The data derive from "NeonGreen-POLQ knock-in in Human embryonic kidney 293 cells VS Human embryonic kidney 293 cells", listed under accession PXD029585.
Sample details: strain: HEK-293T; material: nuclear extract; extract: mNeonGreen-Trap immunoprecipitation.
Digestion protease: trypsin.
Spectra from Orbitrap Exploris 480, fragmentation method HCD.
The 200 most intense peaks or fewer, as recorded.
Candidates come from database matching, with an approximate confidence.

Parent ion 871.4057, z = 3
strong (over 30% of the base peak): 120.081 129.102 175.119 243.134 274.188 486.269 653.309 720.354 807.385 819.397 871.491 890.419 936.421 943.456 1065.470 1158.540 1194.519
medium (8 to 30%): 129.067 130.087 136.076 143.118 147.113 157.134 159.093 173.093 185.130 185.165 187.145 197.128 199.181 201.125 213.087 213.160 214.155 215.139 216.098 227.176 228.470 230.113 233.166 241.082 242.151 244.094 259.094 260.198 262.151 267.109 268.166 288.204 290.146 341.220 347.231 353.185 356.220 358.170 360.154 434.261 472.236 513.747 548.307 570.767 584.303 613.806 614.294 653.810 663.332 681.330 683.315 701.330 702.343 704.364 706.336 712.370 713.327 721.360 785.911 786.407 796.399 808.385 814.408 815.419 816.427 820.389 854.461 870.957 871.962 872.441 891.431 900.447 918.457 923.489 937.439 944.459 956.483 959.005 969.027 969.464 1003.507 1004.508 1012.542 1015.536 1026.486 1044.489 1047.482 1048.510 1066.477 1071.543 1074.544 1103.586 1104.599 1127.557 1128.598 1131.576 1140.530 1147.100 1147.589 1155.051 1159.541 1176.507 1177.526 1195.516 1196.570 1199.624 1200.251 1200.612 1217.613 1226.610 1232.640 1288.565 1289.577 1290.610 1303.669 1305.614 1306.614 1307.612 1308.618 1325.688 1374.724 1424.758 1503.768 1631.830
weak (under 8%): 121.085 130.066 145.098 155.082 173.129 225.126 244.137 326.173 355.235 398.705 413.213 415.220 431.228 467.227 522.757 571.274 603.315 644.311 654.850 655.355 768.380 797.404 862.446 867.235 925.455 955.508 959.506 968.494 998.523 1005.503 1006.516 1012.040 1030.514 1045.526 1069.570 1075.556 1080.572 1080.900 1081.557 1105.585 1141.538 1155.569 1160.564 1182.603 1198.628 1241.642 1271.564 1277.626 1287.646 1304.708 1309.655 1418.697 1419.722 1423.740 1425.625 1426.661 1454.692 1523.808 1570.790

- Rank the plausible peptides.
  - HESLFSLETNFLEEESGDNSSLK (0.99)

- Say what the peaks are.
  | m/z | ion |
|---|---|
| 147.11 | y1+ |
| 260.20 | y2+ |
| 347.23 | y3+ |
| 434.26 | y4+ |
| 548.31 | y5+ |
| 663.33 | y6+ |
| 720.35 | y7+ |
| 807.39 | y8+ |
| 936.42 | y9+ |
| 1065.47 | y10+ |
| 1194.52 | y11+ |
| 1307.61 | y12+ |
| 267.11 | b2+ |
| 467.23 | b4+ |
| 614.29 | b5+ |
| 701.33 | b6+ |
| 814.41 | b7+ |
| 943.46 | b8+ |
| 472.24 | b8++ |
| 1044.49 | b9+ |
| 522.76 | b9++ |
| 1158.54 | b10+ |
| 1305.61 | b11+ |
| 653.31 | b11++ |
| 1418.70 | b12+ |
| 129.10 | y1-H2O+ |
| 130.09 | y1-NH3+ |
| 702.34 | y7-H2O+ |
| 1176.51 | y11-H2O+ |
| 683.32 | b6-H2O+ |
| 796.40 | b7-H2O+ |
| 398.71 | b7-H2O++ |
| 925.46 | b8-H2O+ |
| 1026.49 | b9-H2O+ |
| 513.75 | b9-H2O++ |
| 1140.53 | b10-H2O+ |
| 570.77 | b10-H2O++ |
| 644.31 | b11-H2O++ |
| 1277.63 | a11+ |
| 1306.61 | precursor++ |
| 173.13 | SL-CO internal |
| 201.13 | SL internal |
| 215.14 | LE-CO internal |
| 216.10 | TN internal |
| 241.08 | EE-H2O internal |
| 243.13 | LE internal |
| 259.09 | EE internal |
| 120.08 | F immonium |
| 121.09 | F immonium isotope |
| 244.14 | LE internal isotope |
| 571.27 | b10-H2O++ isotope |
| 653.81 | b11++ isotope |
| 721.36 | y7+ isotope |
| 797.40 | b7-H2O+ isotope |
| 808.39 | y8+ isotope |
| 815.42 | b7+ isotope |
| 816.43 | b7+ 2nd isotope |
| 944.46 | b8+ isotope |
| 1066.48 | y10+ isotope |
| 1141.54 | b10-H2O+ isotope |
| 1159.54 | b10+ isotope |
| 1195.52 | y11+ isotope |
| 1308.62 | y12+ isotope |

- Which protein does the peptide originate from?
  U3 small nucleolar RNA-associated protein 25 homolog (UTP25, Q68CQ4), residues 162 to 184.